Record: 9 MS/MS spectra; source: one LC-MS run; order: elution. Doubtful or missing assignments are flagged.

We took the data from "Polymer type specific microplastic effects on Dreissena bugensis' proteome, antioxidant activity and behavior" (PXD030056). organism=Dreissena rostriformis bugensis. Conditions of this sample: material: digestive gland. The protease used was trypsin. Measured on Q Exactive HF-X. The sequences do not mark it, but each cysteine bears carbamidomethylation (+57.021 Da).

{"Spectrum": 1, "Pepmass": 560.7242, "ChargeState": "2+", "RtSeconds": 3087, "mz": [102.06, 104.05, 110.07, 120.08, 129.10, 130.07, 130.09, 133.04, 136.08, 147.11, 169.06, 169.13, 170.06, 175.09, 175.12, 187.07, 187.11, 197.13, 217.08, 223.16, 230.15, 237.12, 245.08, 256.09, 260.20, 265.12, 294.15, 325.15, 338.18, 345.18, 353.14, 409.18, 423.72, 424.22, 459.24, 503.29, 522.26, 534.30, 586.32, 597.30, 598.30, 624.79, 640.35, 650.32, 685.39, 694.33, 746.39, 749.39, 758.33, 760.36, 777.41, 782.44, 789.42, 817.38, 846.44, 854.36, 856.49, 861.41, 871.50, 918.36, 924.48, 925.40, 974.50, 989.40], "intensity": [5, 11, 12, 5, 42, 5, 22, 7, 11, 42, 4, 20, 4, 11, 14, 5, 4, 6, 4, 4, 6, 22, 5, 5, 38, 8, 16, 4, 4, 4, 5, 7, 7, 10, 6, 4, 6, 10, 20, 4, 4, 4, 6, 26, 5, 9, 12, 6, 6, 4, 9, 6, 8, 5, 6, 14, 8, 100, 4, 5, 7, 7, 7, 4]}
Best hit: MACCM(+15.99)LYR
Confidence: 90%
Bonds covered: 6 of 7
Peak identities:
175.12,y1
854.36,y6-64
136.08,imm Y
175.09,a2
104.05,imm M
534.30,y4-64
694.33,y5-64
925.40,y7-64
133.04,imm C(cam)
758.33,y5
918.36,y6
598.30,y4
989.40,y7
338.18,y2

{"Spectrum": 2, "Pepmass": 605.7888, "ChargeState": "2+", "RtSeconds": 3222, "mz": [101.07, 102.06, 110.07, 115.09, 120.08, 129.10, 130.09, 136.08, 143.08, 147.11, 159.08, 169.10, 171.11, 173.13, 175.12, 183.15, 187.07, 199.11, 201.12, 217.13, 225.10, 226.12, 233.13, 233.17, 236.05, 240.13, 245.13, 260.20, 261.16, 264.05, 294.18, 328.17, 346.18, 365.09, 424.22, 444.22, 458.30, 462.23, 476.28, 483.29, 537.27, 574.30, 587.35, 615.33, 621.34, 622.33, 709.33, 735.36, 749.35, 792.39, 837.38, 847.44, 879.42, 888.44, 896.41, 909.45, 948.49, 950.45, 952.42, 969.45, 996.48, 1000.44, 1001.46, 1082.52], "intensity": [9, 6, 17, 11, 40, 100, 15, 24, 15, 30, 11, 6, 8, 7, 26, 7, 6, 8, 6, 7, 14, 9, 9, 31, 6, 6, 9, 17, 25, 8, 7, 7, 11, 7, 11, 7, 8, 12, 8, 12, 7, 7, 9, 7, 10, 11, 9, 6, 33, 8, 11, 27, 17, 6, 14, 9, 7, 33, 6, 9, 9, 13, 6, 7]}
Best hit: GEKFPDENFK
Confidence: 99%
Bonds covered: 6 of 9; Protein: Peptidyl-prolyl cis-trans isomerase (DPMN_109591, A0A9D4QN57)
Peak identities:
129.10,y1-18
120.08,imm F
749.35,y6
147.11,y1
130.09,y1-17
896.41,y7
462.23,b4
159.08,a2
294.18,y2
537.27,y4
444.22,b4-18
102.06,imm E
187.07,b2

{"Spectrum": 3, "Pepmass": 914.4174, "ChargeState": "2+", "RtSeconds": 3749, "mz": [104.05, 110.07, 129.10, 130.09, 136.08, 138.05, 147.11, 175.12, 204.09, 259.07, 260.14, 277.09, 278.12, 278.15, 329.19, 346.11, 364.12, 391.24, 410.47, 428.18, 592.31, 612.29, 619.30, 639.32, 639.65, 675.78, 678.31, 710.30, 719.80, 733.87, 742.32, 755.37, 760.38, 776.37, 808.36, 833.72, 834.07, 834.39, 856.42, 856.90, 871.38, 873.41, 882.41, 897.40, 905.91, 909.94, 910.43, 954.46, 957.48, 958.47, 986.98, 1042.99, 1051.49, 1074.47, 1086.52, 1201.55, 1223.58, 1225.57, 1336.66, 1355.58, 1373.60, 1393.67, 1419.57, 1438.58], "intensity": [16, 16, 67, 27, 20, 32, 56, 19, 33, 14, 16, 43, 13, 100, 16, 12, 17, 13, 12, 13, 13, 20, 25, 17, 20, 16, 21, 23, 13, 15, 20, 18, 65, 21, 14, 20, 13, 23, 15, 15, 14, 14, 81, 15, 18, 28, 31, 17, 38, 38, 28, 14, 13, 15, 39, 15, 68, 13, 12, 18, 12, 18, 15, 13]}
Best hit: M(+15.99)ESAGIHETTYNSIMK
Confidence: 99%
Bonds covered: 14 of 15
Peak identities:
278.15,y2
882.41,precursor-64^2+
1223.58,y10
129.10,y1-18
147.11,y1
277.09,b2
1086.52,y9
957.48,y8
130.09,y1-17
710.30,b13-18^2+
776.37,y14^2+
612.29,y10^2+
742.32,b7
136.08,imm Y
905.91,precursor-17^2+
755.37,y6
1393.67,y12
364.12,b3
104.05,imm M
110.07,imm H
260.14,y2-18
675.78,b12^2+
856.42,y7
1419.57,b13-18
259.07,b2-18
592.31,y5
391.24,y3
428.18,b5-64
1373.60,b13-64
346.11,b3-18
1336.66,y11

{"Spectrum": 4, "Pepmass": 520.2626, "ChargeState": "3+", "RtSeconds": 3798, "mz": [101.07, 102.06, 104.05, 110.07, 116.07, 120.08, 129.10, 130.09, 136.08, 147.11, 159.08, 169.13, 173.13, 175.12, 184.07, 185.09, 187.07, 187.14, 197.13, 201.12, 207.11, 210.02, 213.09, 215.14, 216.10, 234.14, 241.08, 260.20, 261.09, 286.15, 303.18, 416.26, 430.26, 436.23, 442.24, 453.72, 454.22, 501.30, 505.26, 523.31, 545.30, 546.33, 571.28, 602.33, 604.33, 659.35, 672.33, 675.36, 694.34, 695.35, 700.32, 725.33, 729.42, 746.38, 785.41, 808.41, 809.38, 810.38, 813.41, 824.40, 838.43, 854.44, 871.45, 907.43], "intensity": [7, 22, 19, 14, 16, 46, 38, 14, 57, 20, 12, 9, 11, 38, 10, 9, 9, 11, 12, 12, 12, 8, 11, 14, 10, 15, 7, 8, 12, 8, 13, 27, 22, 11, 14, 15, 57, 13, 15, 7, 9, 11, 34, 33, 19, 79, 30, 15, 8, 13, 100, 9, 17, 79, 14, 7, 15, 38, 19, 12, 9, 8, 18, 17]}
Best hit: GRD(+14.02)VEELSGGELQR
Confidence: 60%
Other candidates: GR(+14.02)DVEELSGGELQR - 25%
The doubt is over which residue is modified.
Protein: ATP-binding cassette sub-family E member 1 (DPMN_111831, A0A9D4KFP3)
Peak identities for the first candidate:
700.32,b6
746.38,y7
659.35,y6
175.12,y1
571.28,b5
602.33,y5
672.33,a6
416.26,y3
102.06,imm E
813.41,b7
442.24,b4
785.41,a7
303.18,y2
545.30,y4
286.15,b5^2+
101.07,imm Q

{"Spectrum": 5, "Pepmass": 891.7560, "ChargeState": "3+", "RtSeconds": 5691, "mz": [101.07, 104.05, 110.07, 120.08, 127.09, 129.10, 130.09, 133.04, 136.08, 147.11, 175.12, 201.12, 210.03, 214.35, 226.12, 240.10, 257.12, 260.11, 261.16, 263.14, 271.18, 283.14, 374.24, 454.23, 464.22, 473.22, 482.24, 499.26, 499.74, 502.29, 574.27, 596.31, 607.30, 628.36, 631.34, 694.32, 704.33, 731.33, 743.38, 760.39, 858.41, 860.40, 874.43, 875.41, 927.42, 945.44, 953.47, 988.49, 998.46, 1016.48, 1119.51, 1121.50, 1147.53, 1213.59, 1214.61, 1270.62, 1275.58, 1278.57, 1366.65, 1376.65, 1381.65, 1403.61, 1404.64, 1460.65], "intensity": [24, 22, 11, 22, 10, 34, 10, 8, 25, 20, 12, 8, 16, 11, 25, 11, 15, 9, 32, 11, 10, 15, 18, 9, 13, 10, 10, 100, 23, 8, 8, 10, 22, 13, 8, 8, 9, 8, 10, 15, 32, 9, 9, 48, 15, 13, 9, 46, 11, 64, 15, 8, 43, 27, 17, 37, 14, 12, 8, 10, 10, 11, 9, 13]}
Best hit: no reliable match

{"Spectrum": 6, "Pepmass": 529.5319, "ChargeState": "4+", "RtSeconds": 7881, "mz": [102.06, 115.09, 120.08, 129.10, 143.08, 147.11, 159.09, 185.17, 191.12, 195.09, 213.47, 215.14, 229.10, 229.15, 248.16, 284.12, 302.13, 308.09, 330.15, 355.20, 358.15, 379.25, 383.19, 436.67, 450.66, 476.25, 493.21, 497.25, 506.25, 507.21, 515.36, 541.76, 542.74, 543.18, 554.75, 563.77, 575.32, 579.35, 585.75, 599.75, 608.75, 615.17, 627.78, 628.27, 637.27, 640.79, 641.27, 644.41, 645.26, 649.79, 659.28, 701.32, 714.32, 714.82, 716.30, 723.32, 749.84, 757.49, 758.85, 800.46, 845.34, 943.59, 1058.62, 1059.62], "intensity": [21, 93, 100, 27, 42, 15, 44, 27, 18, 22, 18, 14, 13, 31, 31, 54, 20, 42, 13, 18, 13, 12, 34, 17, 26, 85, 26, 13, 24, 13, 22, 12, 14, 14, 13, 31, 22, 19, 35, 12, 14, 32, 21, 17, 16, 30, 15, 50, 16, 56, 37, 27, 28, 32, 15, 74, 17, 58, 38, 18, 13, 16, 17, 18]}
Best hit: unassigned

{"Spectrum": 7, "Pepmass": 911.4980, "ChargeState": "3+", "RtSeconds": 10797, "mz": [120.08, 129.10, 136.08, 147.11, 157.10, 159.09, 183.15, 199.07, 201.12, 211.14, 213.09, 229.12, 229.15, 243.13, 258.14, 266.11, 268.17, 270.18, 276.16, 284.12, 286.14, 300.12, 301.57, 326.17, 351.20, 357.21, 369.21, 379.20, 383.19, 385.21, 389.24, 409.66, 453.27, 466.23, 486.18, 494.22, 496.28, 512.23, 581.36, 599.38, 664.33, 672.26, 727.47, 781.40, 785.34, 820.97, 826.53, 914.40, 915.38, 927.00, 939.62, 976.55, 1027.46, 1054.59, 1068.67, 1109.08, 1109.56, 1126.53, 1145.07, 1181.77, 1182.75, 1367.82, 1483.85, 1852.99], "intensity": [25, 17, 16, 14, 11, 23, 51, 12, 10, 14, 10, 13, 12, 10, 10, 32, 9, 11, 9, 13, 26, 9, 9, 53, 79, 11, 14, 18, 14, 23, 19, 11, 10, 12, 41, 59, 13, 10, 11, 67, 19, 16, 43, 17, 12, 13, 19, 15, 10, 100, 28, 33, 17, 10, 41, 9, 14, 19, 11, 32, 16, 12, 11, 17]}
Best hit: no reliable match

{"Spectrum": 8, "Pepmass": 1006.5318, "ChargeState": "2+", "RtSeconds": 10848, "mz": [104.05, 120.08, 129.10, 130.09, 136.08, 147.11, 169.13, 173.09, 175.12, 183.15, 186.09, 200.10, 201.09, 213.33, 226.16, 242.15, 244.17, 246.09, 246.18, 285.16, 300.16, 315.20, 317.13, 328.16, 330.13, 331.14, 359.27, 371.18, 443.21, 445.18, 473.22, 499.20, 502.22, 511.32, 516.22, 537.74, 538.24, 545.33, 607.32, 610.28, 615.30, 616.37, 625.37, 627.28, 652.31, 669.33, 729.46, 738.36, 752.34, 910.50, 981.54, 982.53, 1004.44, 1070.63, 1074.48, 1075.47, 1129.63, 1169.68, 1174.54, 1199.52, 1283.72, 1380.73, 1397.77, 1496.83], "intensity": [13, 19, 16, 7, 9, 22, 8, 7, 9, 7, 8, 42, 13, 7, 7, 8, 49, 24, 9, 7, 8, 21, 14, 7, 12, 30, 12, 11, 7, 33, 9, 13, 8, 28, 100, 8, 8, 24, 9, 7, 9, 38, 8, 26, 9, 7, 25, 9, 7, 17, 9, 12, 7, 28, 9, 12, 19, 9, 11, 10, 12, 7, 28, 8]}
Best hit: (+43.01)-GVMNAVNNVNNIIAGELVK
Confidence: 85%
Bonds covered: 14 of 18; Protein: Enolase (DPMN_159151, A0A9D4IQG2)
Peak identities:
516.22,b5
200.10,b2
616.37,y6
445.18,b4
331.14,b3
1397.77,y13
1070.63,y10
729.46,y7
545.33,y5
246.09,int(MN)
147.11,y1
129.10,y1-18
317.13,int(MNA)
499.20,b5-17
104.05,imm M
359.27,y3
1283.72,y12
1169.68,y11
246.18,y2
615.30,b6
1496.83,y14
242.15,int(IAG)
186.09,int(NA)
300.16,int(GEL)
285.16,int(NAV)
130.09,y1-17
328.16,int(VNN)
1380.73,y13-17

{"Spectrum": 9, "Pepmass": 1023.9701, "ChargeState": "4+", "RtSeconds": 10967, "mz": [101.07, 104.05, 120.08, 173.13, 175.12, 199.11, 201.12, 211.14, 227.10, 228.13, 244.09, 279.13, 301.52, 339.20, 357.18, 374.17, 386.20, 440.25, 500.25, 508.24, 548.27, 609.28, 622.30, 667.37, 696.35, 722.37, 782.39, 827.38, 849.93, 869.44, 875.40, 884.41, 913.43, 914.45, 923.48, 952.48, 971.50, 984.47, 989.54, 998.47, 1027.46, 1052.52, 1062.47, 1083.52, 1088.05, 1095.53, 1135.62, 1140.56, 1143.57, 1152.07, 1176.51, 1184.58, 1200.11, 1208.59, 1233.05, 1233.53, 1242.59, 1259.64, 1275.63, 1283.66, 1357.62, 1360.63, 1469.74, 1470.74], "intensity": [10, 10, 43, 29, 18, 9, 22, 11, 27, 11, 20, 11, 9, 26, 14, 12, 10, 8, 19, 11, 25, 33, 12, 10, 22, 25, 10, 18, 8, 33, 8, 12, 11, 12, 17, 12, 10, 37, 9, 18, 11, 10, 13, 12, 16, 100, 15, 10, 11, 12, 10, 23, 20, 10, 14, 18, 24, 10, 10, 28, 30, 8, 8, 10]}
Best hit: SLGQNPTEAELQDMINEVDADGN(-17.03)GTIDFTEFLHMMAR
Confidence: 30%
Peak identities:
120.08,imm F
173.13,a2
201.12,b2
244.09,int(ADG)
500.25,b5
1233.53,y22^2+
175.12,y1
827.38,b8
357.18,int(LQD)
1062.47,y19^2+
1027.46,b10
508.24,y4
101.07,imm Q
1140.56,b11
1176.51,y21^2+
386.20,b4
104.05,imm M